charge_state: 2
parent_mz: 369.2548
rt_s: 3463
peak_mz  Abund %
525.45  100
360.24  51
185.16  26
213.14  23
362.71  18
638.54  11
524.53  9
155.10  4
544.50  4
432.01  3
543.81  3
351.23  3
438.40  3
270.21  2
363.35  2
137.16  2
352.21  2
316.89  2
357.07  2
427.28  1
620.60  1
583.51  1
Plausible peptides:
  VLSGLIK[+8.0142]	99%
Chemical formula: C28[13C]6H64N6[15N]2O9 | Precursor mass error: +1.7 ppm | Observed mass: 736.495 Da | Order not fixed by the main ion series: G4-I6
Interpreted peaks: [(137.16, "y_1-18"), (155.10, "y_1"), (185.16, "a_2"), (213.14, "b_2"), (360.24, "parent-18(2+)"), (363.35, "y_3-18"), (438.40, "y_4"), (525.45, "y_5"), (583.51, "b_6"), (638.54, "y_6")]

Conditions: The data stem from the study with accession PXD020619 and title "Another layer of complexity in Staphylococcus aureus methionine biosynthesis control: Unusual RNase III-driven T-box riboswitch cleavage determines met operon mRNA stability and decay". The sample analysed here came from Staphylococcus aureus subsp. aureus str. Newman. Enzyme: trypsin. How were the ions fragmented? By CID. Expect fragment mass errors of up to 0.5 m/z.